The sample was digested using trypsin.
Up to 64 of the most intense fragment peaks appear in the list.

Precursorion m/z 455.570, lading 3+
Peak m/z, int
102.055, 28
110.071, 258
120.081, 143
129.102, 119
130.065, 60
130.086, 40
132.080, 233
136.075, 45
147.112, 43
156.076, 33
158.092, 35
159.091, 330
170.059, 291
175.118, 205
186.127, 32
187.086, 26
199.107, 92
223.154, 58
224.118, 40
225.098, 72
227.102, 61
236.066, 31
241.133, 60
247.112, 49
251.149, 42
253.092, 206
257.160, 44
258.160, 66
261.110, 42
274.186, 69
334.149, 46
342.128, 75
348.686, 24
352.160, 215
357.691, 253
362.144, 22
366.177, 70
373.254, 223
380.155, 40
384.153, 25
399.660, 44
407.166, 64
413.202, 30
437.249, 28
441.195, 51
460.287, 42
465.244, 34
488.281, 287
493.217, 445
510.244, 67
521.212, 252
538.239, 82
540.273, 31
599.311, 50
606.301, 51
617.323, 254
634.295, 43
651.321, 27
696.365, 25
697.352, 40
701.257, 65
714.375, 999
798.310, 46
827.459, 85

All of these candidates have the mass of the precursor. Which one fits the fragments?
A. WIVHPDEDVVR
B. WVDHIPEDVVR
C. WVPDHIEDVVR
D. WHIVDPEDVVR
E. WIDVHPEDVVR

B (WVDHIPEDVVR).

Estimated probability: 0.99
Identified fragments:
mz,ion
175.118,y1
274.186,y2
373.254,y3
488.281,y4
617.323,y5
714.375,y6
357.691,y6++
827.459,y7
540.273,y9++
538.239,b4
651.321,b5
158.092,y1-NH3
257.160,y2-NH3
599.311,y5-H2O
696.365,y6-H2O
697.352,y6-NH3
348.686,y6-H2O++
258.160,a2
510.244,a4
199.107,internal-PE-CO
223.154,internal-HI-CO
225.098,internal-DH-CO
227.102,internal-PE
251.149,internal-HI
253.092,internal-DH
342.128,internal-PED
352.160,internal-VDH
366.177,internal-DHI
441.195,internal-PEDV
465.244,internal-VDHI
102.055,imm(E)
110.071,imm(H)
159.091,imm(W)